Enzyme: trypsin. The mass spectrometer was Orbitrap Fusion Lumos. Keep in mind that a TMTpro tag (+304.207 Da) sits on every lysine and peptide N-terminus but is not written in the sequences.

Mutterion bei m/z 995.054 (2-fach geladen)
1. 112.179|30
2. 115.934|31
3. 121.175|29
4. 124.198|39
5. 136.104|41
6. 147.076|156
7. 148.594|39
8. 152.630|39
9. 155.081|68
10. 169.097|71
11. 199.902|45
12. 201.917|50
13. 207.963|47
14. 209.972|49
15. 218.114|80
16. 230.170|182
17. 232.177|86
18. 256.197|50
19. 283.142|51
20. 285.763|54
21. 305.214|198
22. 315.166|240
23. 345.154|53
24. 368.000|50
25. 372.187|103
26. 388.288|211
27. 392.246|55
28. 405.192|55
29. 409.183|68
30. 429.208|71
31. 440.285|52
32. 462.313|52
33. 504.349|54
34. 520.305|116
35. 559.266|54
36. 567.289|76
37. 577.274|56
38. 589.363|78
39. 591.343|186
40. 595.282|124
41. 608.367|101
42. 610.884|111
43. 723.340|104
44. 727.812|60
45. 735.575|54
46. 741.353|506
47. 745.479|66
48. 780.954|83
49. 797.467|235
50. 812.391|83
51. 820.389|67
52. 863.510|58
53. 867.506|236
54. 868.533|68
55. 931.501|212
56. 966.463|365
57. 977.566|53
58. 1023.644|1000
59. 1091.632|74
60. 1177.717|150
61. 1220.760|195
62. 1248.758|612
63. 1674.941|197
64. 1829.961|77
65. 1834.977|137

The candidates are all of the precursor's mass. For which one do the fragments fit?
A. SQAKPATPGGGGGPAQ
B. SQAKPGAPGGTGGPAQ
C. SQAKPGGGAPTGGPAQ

B fits best. The b and y ion matches total 12 for A, 16 for B and 14 for C.

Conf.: 99%
What each peak is:
147.076: y1
155.081: internal-PG
169.097: internal-AP
218.114: y2
283.142: internal-GAPG
305.214: tag ion
315.166: y3
372.187: y4
392.246: b1
429.208: y5
504.349: internal-AK
520.305: b2
591.343: b3
723.340: y9-H2O
741.353: y9
780.954: b11 2+
812.391: y10
966.463: y12
1023.644: b4
1177.717: b6
1220.760: a7
1248.758: b7
1674.941: b13